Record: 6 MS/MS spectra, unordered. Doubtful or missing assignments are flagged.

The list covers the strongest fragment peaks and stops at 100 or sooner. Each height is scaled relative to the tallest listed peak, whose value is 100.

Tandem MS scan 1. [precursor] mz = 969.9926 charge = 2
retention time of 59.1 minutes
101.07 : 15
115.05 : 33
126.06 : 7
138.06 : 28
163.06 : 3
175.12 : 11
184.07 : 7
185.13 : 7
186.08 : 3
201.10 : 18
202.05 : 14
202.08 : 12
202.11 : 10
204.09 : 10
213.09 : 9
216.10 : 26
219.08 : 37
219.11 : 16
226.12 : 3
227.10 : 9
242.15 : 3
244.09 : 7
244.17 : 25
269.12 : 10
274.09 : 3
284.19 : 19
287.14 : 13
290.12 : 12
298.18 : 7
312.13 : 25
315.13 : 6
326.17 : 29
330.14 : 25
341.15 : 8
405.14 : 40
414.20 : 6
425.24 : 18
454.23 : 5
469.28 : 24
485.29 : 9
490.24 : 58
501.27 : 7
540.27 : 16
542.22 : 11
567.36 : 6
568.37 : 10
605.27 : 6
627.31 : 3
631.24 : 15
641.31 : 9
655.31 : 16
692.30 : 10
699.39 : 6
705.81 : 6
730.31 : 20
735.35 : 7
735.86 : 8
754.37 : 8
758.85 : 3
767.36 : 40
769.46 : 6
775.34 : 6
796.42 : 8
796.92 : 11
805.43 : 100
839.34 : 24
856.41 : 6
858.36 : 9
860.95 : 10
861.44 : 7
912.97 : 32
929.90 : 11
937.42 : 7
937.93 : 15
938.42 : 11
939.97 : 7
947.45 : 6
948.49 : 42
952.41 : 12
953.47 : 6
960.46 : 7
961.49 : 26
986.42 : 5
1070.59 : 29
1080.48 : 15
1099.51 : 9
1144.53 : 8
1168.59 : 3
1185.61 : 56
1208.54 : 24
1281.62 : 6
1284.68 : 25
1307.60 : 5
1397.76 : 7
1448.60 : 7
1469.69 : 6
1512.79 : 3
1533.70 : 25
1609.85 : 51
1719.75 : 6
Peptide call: (+43.01)-ASQPDLVDTPTSSKPQPK
Estimated probability: 99%
Could also be: none
Backbone bonds with an ion: 10 of 17
Identified fragments: 805.43 [y15++] | 1185.61 [y11+] | 1609.85 [y15+] | 115.05 [b1+] | 912.97 [y17++] | 326.17 [internal PDL] | 1070.59 [y10+] | 961.49 [parent-NH3++] | 244.17 [y2+] | 312.13 [b3-H2O+] | 330.14 [b3+] | 1284.68 [y12+] | 469.28 [y4+] | 425.24 [internal PDLV] | 540.27 [internal PDLVD] | 655.31 [b6+] | 101.07 [Imm-Q] | 202.08 [b2+] | 542.22 [b5+] | 796.92 [y15-H2O++ isotope] | 641.31 [internal PDLVDT] | 341.15 [internal QPD] | 754.37 [b7+] | 735.86 [b14++] | 796.42 [y15-H2O++] | 1397.76 [y13+] | 501.27 [internal PTSSK] | 184.07 [b2-H2O+] | 699.39 [y13++] | 454.23 [internal QPDL] | 1512.79 [y14+] | 1168.59 [y11-NH3+] | 627.31 [a6+]

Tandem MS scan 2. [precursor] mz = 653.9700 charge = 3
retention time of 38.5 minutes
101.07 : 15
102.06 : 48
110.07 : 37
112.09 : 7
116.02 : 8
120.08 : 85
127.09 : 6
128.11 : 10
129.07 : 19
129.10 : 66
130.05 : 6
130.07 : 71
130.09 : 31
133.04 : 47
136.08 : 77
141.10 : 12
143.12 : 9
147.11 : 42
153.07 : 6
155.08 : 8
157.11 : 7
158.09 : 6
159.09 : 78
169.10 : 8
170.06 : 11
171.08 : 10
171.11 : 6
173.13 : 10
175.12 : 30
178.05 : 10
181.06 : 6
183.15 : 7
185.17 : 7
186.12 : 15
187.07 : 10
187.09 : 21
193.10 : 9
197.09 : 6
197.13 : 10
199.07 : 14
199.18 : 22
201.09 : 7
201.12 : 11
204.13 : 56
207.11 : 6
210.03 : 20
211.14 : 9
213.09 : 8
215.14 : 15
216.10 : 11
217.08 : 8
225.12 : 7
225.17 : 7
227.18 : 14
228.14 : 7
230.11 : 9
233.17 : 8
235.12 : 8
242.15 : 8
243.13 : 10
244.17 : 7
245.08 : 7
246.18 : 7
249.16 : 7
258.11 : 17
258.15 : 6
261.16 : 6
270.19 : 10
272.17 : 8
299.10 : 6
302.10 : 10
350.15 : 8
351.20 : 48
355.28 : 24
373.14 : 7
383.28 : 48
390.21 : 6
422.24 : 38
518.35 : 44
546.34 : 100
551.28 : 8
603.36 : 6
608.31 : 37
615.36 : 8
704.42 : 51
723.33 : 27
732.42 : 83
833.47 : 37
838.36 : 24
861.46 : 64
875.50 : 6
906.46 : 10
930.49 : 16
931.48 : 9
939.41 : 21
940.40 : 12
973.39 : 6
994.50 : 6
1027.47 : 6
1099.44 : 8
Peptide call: RLIYWEC(+57.02)TDDGEAFGK
Estimated probability: 99%
Could also be: none
Backbone bonds with an ion: 14 of 15
Identified fragments: 546.34 [b4+] | 120.08 [Imm-F] | 732.42 [b5+] | 159.09 [Imm-W] | 136.08 [Imm-Y] | 129.10 [y1-H2O+] | 861.46 [b6+] | 204.13 [y2+] | 704.42 [a5+] | 102.06 [Imm-E] | 383.28 [b3+] | 351.20 [y3+] | 133.04 [Imm-C(cam)] | 518.35 [a4+] | 147.11 [y1+] | 422.24 [y4+] | 833.47 [a6+] | 608.31 [y6+] | 130.09 [y1-NH3+] | 723.33 [y7+] | 355.28 [a3+] | 838.36 [y8+] | 199.18 [internal LI-CO] | 939.41 [y9+] | 258.11 [internal GEA] | 186.12 [y2-H2O+] | 227.18 [internal LI] | 199.07 [internal TD-H2O] | 187.07 [internal GE] | 302.10 [internal DGE] | 270.19 [b2+] | 350.15 [internal YW] | 217.08 [internal TD] | 551.28 [y5+] | 1099.44 [y10+] | 373.14 [internal DGEA] | 201.09 [internal EA] | 112.09 [Imm-R-NH3] | 127.09 [b2-NH3++]

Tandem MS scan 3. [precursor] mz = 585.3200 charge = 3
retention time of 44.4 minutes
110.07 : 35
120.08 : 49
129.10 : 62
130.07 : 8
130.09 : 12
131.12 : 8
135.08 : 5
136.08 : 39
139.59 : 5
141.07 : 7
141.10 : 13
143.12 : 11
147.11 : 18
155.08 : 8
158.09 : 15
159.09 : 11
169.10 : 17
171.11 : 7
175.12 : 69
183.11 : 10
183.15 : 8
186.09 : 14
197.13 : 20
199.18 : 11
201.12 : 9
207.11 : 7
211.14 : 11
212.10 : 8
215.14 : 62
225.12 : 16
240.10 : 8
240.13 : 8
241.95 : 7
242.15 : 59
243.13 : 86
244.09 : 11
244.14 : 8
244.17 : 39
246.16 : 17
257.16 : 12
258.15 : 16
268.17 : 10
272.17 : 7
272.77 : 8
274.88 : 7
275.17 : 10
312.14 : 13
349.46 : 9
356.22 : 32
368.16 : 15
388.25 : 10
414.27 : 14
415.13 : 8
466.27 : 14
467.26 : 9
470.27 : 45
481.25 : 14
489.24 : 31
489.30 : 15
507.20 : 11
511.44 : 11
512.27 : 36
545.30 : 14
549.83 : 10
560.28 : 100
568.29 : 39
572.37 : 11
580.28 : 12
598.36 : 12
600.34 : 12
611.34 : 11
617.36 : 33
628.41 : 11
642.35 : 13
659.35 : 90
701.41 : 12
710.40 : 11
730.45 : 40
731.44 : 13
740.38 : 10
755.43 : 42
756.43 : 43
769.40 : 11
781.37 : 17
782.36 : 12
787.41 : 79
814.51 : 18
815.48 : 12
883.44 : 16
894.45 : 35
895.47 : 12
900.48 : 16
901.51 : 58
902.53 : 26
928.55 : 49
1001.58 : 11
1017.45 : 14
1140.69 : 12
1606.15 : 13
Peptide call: LEILQ(+0.98)QQLQVANEAR
Estimated probability: 35%
Could also be: LEILQQ(+0.98)QLQVANEAR (confidence 35%); LEILQQQ(+0.98)LQVANEAR (confidence 20%)
Identified fragments (best match): 560.28 [y5+] | 659.35 [y6+] | 243.13 [b2+] | 787.41 [y7+] | 175.12 [y1+] | 215.14 [a2+] | 356.22 [b3+] | 489.24 [y4+] | 246.16 [y2+] | 900.48 [y8+] | 225.12 [b2-H2O+] | 158.09 [y1-NH3+] | 769.40 [y7-H2O+]

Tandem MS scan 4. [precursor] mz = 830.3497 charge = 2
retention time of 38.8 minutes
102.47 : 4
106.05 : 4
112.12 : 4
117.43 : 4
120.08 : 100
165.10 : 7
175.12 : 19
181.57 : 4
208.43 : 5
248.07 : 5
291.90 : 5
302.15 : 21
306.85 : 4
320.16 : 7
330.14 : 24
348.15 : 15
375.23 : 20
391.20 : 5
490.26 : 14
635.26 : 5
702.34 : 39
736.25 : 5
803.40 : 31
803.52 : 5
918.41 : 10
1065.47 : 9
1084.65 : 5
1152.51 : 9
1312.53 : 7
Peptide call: (+42.01)-GTFC(+57.02)SFDTPDDSIR
Estimated probability: 99%
Could also be: none
Backbone bonds with an ion: 9 of 13
Identified fragments: 120.08 [Imm-F] | 702.34 [y6+] | 803.40 [y7+] | 330.14 [b3-H2O+] | 375.23 [y3+] | 175.12 [y1+] | 348.15 [b3+] | 490.26 [y4+] | 918.41 [y8+] | 1152.51 [y10+] | 1065.47 [y9+] | 1312.53 [y11+] | 320.16 [a3+] | 248.07 [internal C(+57.02)S]

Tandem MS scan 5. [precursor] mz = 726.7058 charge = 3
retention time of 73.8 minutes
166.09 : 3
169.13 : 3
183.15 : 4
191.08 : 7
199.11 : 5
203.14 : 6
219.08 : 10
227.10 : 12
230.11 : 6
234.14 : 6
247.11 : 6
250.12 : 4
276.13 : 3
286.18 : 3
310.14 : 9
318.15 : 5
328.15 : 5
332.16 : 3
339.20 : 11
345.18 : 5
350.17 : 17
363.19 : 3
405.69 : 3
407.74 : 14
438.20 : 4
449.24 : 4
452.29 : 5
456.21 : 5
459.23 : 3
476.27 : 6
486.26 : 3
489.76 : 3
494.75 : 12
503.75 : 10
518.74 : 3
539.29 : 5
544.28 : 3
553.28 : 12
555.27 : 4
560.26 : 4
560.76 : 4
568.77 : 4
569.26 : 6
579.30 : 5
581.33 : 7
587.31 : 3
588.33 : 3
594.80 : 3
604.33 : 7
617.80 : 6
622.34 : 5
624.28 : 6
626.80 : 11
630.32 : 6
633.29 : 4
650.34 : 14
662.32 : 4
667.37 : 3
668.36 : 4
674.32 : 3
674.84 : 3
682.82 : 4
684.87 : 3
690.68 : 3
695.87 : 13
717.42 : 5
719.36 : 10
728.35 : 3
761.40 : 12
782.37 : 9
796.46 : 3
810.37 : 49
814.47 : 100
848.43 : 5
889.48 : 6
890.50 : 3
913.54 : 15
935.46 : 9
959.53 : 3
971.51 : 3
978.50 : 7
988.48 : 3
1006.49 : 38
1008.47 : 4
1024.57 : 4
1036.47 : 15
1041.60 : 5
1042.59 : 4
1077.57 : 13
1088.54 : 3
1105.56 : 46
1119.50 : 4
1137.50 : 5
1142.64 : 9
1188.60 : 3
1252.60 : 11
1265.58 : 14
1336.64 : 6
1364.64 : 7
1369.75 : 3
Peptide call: FRFQAC(+57.02)PETQVPLQLESK
Estimated probability: 99%
Could also be: none
Backbone bonds with an ion: 12 of 17
Identified fragments: 814.47 [y7+] | 810.37 [b6+] | 1036.47 [b8+] | 913.54 [y8+] | 407.74 [y7++] | 650.34 [b5+] | 1265.58 [b10+] | 227.10 [internal PE] | 339.20 [internal PLQ] | 782.37 [a6+] | 1142.64 [y10+] | 310.14 [internal PET-H2O] | 581.33 [internal PLQLE] | 604.33 [y5+] | 1364.64 [b11+] | 476.27 [y4+] | 569.26 [b9++] | 230.11 [internal TQ] | 234.14 [y2+] | 1336.64 [a11+] | 624.28 [b10-H2O++] | 717.42 [y6+] | 456.21 [internal PETQ] | 328.15 [internal PET] | 345.18 [y3-H2O+] | 1137.50 [b9+] | 1041.60 [y9+] | 579.30 [b4+] | 452.29 [internal PLQL] | 622.34 [a5+] | 199.11 [internal PE-CO] | 1119.50 [b9-H2O+] | 682.82 [b11++] | 633.29 [b10++] | 668.36 [internal PLQLES] | 1024.57 [y9-NH3+] | 1008.47 [a8+] | 560.76 [b9-H2O++ isotope] | 560.26 [b9-H2O++] | 555.27 [internal PETQV] | 674.32 [b11-NH3++] | 796.46 [y7-H2O+] | 587.31 [y5-NH3+] | 684.87 [y12++] | 276.13 [internal FQ] | 363.19 [y3+] | 405.69 [b6++] | 518.74 [b8++]

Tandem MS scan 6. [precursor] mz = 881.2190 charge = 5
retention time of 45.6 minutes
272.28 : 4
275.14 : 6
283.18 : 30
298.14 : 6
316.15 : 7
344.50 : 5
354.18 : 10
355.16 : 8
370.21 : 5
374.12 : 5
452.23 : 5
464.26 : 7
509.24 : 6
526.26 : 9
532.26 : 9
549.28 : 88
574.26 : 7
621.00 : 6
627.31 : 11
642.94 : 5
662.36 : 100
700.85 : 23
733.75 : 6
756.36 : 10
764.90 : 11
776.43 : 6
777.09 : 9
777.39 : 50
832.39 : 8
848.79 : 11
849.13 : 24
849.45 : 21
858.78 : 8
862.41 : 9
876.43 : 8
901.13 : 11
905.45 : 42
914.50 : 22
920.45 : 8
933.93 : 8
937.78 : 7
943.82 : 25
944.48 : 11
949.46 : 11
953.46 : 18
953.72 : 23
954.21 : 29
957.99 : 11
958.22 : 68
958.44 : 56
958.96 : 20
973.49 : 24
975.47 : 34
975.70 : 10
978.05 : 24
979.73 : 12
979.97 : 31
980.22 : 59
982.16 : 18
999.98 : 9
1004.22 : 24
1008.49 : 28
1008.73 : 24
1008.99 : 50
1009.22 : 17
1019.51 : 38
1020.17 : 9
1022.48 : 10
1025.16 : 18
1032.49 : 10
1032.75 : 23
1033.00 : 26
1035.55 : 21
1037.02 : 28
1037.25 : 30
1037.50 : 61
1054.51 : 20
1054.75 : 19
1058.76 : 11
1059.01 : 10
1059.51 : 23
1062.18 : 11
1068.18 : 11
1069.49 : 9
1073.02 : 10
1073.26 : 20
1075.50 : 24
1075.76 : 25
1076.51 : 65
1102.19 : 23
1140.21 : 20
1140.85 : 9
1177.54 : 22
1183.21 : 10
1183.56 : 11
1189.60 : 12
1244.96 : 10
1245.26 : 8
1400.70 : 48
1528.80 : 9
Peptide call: NGSLDSPGKQDTEEDEEEDEKDKGKLKPNLGNGADLPNYR
Estimated probability: 90%
Could also be: none
Backbone bonds with an ion: 19 of 39
Identified fragments: 662.36 [y5+] | 549.28 [y4+] | 1076.51 [y10+] | 777.39 [y6+] | 1400.70 [y13+] | 905.45 [y8+] | 1019.51 [y9+] | 283.18 [internal PGK] | 943.82 [y25+++] | 978.05 [y18++] | 700.85 [y13++] | 1059.51 [y10-NH3+] | 1035.55 [y19++] | 1140.21 [y30+++] | 982.16 [y26+++] | 1025.16 [y27+++] | 1189.60 [y11+] | 627.31 [internal PGKQDT] | 1068.18 [y28+++] | 764.90 [y14++] | 354.18 [b4-H2O+] | 532.26 [y4-NH3+] | 1528.80 [y14+] | 526.26 [internal PGKQD] | 355.16 [b4-NH3+] | 574.26 [b6+] | 316.15 [internal SLD] | 776.43 [y21+++] | 275.14 [y4++] | 298.14 [internal SLD-H2O] | 452.23 [y3+] | 374.12 [internal EED] | 370.21 [internal SPGK]

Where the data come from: Sampled organism(s): Homo sapiens. For digestion, trypsin was used. The experiment used HCD for fragmentation.